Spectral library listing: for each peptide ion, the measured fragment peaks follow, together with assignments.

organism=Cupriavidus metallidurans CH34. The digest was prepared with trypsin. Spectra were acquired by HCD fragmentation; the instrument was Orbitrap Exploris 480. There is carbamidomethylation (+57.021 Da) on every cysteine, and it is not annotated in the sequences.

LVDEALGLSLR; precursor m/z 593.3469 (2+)
129.102 ... 217
130.065 ... 119
130.086 ... 80
136.062 ... 176
136.075 ... 127
141.102 ... 92
143.118 ... 78
147.113 ... 142
152.057 ... 273
159.076 ... 172
159.092 ... 385
169.098 ... 103
169.135 ... 96
170.060 ... 255
175.119 ... 292 = y1
183.149 ... 238
185.164 ... 999 = a2
186.124 ... 60
187.071 ... 155
197.128 ... 112
199.144 ... 75
199.180 ... 72
200.104 ... 77
200.143 ... 64
201.125 ... 87
211.144 ... 136
213.160 ... 416 = b2
216.100 ... 76
245.076 ... 102
246.156 ... 110
255.152 ... 87
268.166 ... 108
271.139 ... 65
272.176 ... 108
278.153 ... 61
316.113 ... 148 = int DEA
328.186 ... 69 = b3
348.191 ... 63
390.654 ... 57
428.225 ... 56
532.275 ... 70
545.344 ... 324 = y5
546.336 ... 68
658.426 ... 279 = y6
673.396 ... 67
729.458 ... 326 = y7
760.383 ... 72
807.398 ... 89
820.440 ... 107
858.502 ... 245 = y8
873.467 ... 206
876.409 ... 99
901.495 ... 120
923.506 ... 149
924.523 ... 79
964.892 ... 58
973.533 ... 733 = y9
975.469 ... 116
984.495 ... 107
1047.970 ... 64
1072.598 ... 93 = y10
1093.613 ... 81
How sure: very high

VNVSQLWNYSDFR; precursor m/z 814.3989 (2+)
159.092 ... 189 = immonium W
166.086 ... 155
169.097 ... 194
169.133 ... 110
171.113 ... 204
173.129 ... 325
175.119 ... 403 = y1
183.112 ... 174
183.150 ... 118
185.165 ... 128
186.124 ... 278 = a2
197.092 ... 114 = b2-NH3
199.108 ... 216
199.179 ... 89
201.124 ... 205
214.119 ... 999 = b2
214.154 ... 211
216.098 ... 112
226.118 ... 140
227.104 ... 119
230.078 ... 222
242.151 ... 201
263.138 ... 136
282.182 ... 83
283.140 ... 111
297.155 ... 88
301.117 ... 88
313.187 ... 163 = b3
322.188 ... 732 = y2
342.131 ... 154
355.233 ... 111
382.207 ... 85 = b4-H2O
385.252 ... 124
462.266 ... 92
487.251 ... 293
619.841 ... 173
669.376 ... 97
713.396 ... 188
714.392 ... 233
765.362 ... 102
796.398 ... 107
797.436 ... 118
801.358 ... 375 = y6
899.473 ... 250
900.466 ... 337
965.468 ... 127
987.426 ... 620 = y7
988.449 ... 256
1012.560 ... 266
1013.555 ... 306
1022.491 ... 279
1035.529 ... 84
1100.501 ... 486 = y8
1123.541 ... 130
1126.632 ... 109
1127.612 ... 118
1198.555 ... 87
1228.574 ... 215 = y9
1315.600 ... 520 = y10
1401.612 ... 86
1402.633 ... 85
1414.652 ... 136 = y11
1415.682 ... 104
1426.749 ... 169
How sure: very high

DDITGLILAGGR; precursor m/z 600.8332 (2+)
129.102 ... 148
136.063 ... 84
136.075 ... 74
141.103 ... 55
143.118 ... 145 = int GL-CO
147.113 ... 83
152.056 ... 104
159.076 ... 59 = int TG
159.091 ... 96
171.113 ... 160 = int GL
173.129 ... 232
175.120 ... 266 = y1
185.056 ... 101
185.128 ... 90 = int LA
187.072 ... 57
187.143 ... 70 = int IT-CO
197.129 ... 90 = int IT-H2O
198.087 ... 55
201.088 ... 79
201.123 ... 211 = int DI-CO
203.066 ... 104 = a2
213.160 ... 60
215.139 ... 126 = int IT
217.136 ... 79
229.117 ... 102 = int DI
231.061 ... 305 = b2
240.134 ... 56
242.150 ... 131 = int LAG
254.150 ... 71 = int ITG-H2O
272.162 ... 78 = int ITG
284.163 ... 53
284.199 ... 77 = int GLI
289.162 ... 207 = y3
298.139 ... 53
300.157 ... 74
301.156 ... 89
316.112 ... 106
343.168 ... 54 = y4-NH3
344.148 ... 103 = b3
344.198 ... 58
360.199 ... 276 = y4
371.118 ... 81
383.192 ... 61
384.197 ... 126
385.243 ... 67 = int ITGL
412.190 ... 75
427.178 ... 53 = b4-H2O
445.191 ... 98 = b4
450.745 ... 53
473.284 ... 583 = y5
484.197 ... 100 = b5-H2O
502.216 ... 87 = b5
586.364 ... 555 = y6
587.374 ... 95
699.457 ... 208 = y7
728.413 ... 56
729.880 ... 61
756.472 ... 847 = y8
756.631 ... 68
813.490 ... 66
857.520 ... 999 = y9
901.509 ... 124
989.528 ... 68
1018.512 ... 65
How sure: very high

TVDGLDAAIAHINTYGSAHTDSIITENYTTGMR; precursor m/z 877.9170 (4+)
260.104 ... 193
314.207 ... 552 = int SII
316.150 ... 154 = b3
322.189 ... 160 = int IAH
363.179 ... 160 = y3
385.243 ... 167
402.173 ... 194
462.268 ... 287
464.232 ... 160 = y4
472.200 ... 158
532.311 ... 249
533.306 ... 260
543.239 ... 301
565.275 ... 430 = y5
604.343 ... 570
719.373 ... 999
728.340 ... 259 = y6
769.357 ... 932
832.454 ... 776
842.377 ... 323 = y7
854.901 ... 177
869.436 ... 191
869.906 ... 179 = y15^2
870.399 ... 267
888.407 ... 721
890.407 ... 175
939.451 ... 153
971.431 ... 384 = y8
977.492 ... 180
997.463 ... 157
1006.451 ... 158
1006.966 ... 160
1009.498 ... 155
1018.527 ... 966
1030.485 ... 200
1034.522 ... 260
1053.500 ... 196 = b21-H2O^2
1063.014 ... 184
1072.466 ... 890 = y9
1088.589 ... 199
1101.533 ... 225
1103.525 ... 221 = y31^3
1167.019 ... 210
1167.542 ... 204 = y10-H2O
1181.597 ... 377
1185.553 ... 590 = y10
1238.606 ... 427
1254.611 ... 157
1291.600 ... 280 = y23^2
1293.128 ... 154
1298.628 ... 168 = y11
1309.702 ... 190
1310.700 ... 670
1327.626 ... 293
1353.650 ... 802
1369.648 ... 389
1375.660 ... 171
1384.142 ... 160
1385.674 ... 327 = y12
1500.700 ... 224 = y13
1501.700 ... 392 = y13 13C
1502.683 ... 155
1601.749 ... 392 = y14
1602.776 ... 245
How sure: high